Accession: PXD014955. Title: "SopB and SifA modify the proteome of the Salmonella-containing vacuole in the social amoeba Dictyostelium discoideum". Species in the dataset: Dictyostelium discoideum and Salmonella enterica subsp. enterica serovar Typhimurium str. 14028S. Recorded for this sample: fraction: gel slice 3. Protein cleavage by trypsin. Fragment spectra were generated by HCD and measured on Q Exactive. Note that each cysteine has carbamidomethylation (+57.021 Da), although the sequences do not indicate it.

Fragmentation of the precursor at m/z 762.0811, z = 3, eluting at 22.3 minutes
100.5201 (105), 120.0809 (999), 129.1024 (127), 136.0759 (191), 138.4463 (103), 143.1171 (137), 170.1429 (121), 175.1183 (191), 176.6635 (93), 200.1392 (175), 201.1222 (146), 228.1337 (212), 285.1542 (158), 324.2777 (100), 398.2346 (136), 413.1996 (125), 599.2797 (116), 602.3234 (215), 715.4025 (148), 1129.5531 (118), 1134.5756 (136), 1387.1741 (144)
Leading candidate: NIGLVSQEPVLFANSIAENIR
Estimated probability: 90%
Close rivals: n/a
Molecular formula: C101H166N28O32
Mass error: -0.4 ppm
Share of listed intensity explained: 63%
Protein match: ABC transporter B family member 2 (abcB2, Q54BT3)
Species: Dictyostelium discoideum
Peak annotations: imm. F = 120.0809, y5 = 602.3234, b2 = 228.1337, y1 = 175.1183, a2 = 200.1392, b3 = 285.1542, y6 = 715.4025, int. SI = 201.1222, b4 = 398.2346, y10 = 1134.5756